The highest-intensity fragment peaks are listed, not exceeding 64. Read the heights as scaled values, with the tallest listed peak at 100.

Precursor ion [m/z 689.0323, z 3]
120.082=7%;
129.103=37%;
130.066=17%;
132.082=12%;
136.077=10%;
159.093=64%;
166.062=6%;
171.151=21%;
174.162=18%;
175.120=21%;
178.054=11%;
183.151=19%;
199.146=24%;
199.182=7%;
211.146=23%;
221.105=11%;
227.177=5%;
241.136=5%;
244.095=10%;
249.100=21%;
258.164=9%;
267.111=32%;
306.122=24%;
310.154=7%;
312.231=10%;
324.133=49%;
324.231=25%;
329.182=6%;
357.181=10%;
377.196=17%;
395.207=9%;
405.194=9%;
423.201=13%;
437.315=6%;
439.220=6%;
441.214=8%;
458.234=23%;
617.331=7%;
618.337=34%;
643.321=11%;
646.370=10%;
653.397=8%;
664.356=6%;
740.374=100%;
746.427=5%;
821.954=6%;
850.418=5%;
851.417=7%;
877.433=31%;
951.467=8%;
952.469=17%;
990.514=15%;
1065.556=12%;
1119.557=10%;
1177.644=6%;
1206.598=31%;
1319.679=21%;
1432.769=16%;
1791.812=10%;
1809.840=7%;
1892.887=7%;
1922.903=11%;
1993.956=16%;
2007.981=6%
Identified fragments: {"740.374": "y7", "324.133": "b3", "267.111": "b2", "877.433": "y8", "1206.598": "y11", "324.231": "int. PIL", "306.122": "b3-18", "211.146": "int. PI", "458.234": "y4", "1319.679": "y12", "249.100": "b2-18", "175.120": "y1", "183.151": "int. PI-28", "1432.769": "y13", "990.514": "y9", "423.201": "b4", "643.321": "y6", "1119.557": "y10", "395.207": "a4", "405.194": "b4-18", "441.214": "y4-17", "199.182": "int. IL-28", "821.954": "y15(2+)", "437.315": "int. PILI", "439.220": "y8(2+)", "227.177": "int. IL", "746.427": "b7"}
Sequence: EHGVPILISEIHPGQPADR
Certainty: 0.99
Error: -0.1 ppm; Matched intensity: 53%; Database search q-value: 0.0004; Protein match: Golgi-associated PDZ and coiled-coil motif-containing protein (GOPC, Q9HD26); Location: 308-326; Precursor neutral mass: 2064.075 Da; Order not shown by the fragments: E1-H2, P5-I6, G14-Q15, P16-D18

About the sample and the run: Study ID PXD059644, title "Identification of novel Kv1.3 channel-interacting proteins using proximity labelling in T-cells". The sample under study is from Homo sapiens. Sample conditions: strain: Jurkat clone E6-1; material: cells; medium: RPMI-1640 with 10% FBS. The sample was digested using trypsin. The spectra were recorded on Q Exactive. Fragment peaks have been charge-reduced to 1+ wherever their charge could be determined.